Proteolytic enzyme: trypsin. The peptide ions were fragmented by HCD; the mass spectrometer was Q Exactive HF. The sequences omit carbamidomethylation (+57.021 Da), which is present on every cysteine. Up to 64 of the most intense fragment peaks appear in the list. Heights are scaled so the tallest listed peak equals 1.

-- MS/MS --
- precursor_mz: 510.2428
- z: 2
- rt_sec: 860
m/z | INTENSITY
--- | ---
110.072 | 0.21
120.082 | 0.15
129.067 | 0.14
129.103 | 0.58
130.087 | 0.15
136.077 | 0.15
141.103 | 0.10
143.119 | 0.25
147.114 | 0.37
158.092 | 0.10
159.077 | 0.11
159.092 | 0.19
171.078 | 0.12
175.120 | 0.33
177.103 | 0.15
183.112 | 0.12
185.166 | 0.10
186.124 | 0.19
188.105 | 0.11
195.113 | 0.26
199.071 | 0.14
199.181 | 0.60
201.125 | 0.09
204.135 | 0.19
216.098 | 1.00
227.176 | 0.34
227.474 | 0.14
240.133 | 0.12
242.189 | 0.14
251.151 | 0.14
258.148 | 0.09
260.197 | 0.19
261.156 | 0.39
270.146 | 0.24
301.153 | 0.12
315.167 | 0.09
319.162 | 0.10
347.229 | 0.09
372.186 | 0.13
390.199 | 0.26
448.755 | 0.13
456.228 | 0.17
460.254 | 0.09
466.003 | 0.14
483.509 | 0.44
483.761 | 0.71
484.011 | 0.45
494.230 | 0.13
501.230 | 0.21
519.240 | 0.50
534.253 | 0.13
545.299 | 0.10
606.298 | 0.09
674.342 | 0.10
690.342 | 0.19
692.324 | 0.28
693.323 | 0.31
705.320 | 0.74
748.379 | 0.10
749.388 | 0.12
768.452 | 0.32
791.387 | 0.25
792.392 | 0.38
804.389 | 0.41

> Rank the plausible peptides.
TNVWEEGGK
Probability: 0.99

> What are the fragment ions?
129.10 → y1-H2O
130.09 → y1-NH3
147.11 → y1
159.09 → imm. W
186.12 → y2-H2O
188.11 → a2
199.07 → b2-NH3
204.14 → y2
216.10 → b2
261.16 → y3
315.17 → b3
372.19 → y4-H2O
390.20 → y4
519.24 → y5
705.32 → y6
804.39 → y7

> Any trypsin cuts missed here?
Zero missed sites.